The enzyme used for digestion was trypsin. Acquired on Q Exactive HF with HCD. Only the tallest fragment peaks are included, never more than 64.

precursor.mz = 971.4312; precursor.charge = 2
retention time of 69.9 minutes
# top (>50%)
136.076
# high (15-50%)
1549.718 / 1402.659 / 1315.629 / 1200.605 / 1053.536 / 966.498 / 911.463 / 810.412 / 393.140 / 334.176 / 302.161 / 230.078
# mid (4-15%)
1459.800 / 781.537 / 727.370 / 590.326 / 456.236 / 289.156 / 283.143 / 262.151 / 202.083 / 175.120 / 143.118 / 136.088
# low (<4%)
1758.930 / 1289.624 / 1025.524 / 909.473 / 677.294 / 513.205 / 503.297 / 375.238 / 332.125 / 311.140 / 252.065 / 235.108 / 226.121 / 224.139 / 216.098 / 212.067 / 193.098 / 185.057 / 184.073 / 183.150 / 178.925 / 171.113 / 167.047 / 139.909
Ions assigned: -
Best hit: unknown
Observed mass: 1940.848 Da